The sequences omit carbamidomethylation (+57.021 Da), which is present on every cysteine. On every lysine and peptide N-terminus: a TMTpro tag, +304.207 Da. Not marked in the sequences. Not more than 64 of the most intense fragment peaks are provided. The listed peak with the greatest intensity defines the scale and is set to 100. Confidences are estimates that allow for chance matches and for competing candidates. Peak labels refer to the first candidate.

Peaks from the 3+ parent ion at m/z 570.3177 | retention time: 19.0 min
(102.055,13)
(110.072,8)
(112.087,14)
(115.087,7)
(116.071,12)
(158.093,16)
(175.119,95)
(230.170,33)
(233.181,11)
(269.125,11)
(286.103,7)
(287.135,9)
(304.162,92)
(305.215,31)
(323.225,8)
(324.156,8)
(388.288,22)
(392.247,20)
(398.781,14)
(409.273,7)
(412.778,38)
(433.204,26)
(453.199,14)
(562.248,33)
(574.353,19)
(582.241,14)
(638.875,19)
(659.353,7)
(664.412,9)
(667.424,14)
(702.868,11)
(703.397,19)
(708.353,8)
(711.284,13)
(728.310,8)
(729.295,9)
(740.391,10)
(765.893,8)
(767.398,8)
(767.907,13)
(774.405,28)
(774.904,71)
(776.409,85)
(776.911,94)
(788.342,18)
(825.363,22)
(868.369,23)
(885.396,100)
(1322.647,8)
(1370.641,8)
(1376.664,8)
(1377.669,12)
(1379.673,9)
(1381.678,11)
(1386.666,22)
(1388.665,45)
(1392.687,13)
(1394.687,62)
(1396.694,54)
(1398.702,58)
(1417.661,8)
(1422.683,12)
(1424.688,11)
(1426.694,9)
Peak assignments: 175.119: y1 +R; 304.162: y2 +E; 433.204: y3 +E; 562.248: y4 +E; 788.342: y6 +PE; 885.396: y7 +P; 659.353: y8^2 +K; 392.247: b1 +S; 412.778: b2^2 +K; 574.353: b5^2 +PPE; 638.875: b6^2 +E; 703.397: b7^2 +E; 158.093: y1-NH3; 287.135: y2-NH3; 868.369: y7-NH3; 324.156: internal PPE; 453.199: internal PPEE; 582.241: internal PPEEE; 711.284: internal PPEEEE; 102.055: imm. E; 112.087: imm. R-NH3; 305.215: intact tag
Best hit: SKPPEEEER
Posterior probability: 0.99
Modified residues: only the fixed ones
Chemical formula: C61[13C]14H123N15[15N]4O25
Calculated mass: 1707.9289 Da
Mass error: +1.4 ppm
Share of listed intensity explained: 42%
Protein's organism: Homo sapiens
Order not shown by the fragments: P4-E5

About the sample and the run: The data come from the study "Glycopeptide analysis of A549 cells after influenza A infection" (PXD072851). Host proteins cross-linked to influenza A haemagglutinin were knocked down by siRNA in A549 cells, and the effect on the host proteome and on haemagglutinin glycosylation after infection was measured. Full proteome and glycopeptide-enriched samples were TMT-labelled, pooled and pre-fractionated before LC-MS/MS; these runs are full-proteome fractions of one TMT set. Conditions of this sample: organism: Homo sapiens; influenza A virus; strain: A549; material: cells; fraction: F13. Digestion protease: trypsin. Method used for fragmentation: HCD.